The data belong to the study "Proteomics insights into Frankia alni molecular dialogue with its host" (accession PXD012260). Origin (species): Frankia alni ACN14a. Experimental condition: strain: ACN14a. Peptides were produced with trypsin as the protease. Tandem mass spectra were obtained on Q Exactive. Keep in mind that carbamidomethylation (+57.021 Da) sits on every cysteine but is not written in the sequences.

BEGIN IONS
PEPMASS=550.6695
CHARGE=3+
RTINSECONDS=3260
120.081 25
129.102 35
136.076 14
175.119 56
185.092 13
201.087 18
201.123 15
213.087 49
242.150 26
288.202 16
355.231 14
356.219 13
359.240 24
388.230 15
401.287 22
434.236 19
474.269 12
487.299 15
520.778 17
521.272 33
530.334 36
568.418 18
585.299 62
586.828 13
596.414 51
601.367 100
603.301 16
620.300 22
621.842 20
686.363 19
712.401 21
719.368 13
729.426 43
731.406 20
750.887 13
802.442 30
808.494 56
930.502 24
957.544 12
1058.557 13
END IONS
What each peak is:
175.12 y1 +R
288.20 y2 +L
401.29 y3 +I
530.33 y4 +E
601.37 y5 +A
729.43 y6 +Q
957.54 y8 +DL
596.41 b6
808.49 b8 +PD
712.40 y6-17
568.42 a6
242.15 internal LAG
356.22 internal EIL
Assignment: KILAGLPDLQAEILR (99%)
Modified residues: none
Formula: C75H132N20O21
Calculated mass: 1648.9876 Da
Bonds covered: 9 of 14
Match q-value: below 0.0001
Residues whose order the peaks leave open: K1-L6